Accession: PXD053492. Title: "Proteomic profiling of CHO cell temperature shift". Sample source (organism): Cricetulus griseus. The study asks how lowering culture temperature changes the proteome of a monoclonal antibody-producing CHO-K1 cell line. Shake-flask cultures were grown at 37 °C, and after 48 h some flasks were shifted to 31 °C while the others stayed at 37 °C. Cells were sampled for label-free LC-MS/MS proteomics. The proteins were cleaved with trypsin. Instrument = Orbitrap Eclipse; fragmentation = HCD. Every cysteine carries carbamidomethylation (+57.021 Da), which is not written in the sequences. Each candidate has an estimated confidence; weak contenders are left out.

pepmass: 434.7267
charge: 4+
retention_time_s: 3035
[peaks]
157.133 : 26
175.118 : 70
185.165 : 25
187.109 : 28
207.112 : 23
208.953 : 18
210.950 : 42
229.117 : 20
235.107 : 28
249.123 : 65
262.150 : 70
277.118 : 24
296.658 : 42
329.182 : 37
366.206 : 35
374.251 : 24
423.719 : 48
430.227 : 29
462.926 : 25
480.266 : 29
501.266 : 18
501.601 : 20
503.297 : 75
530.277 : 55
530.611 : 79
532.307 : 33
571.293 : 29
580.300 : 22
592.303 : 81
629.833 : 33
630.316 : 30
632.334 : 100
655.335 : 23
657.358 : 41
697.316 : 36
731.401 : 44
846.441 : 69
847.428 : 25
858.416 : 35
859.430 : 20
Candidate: FSDKVEAIDVEEAKR
Probability correct: 0.99
Other possibilities: none found
Molecular formula: C75H122N20O27
Theoretical neutral mass: 1734.8788 Da
Error: -0.7 ppm
Intensity explained: 58%
Bonds covered: 12 of 14
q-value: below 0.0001
Residues the ladder does not order: E6-A7, A13-K14
Assignments: y1 +R (175.118), y3 +AK (374.251), y4 +E (503.297), y5 +E (632.334), y6 +V (731.401), y6 2+ (366.206), y7 +D (846.441), y7 2+ (423.719), y8 2+ +I (480.266), y10 2+ +EA (580.300), y11 2+ +V (629.833), y12 3+ +K (462.926), y13 3+ +D (501.266), y14 3+ +S (530.277), b2 +FS (235.107), y10-H2O 2+ (571.293), a2 (207.112), parent-H2O 4+ (430.227), internal VE (229.117), internal EAK (329.182), y13 3+ M+1 (501.601), y14 3+ M+1 (530.611)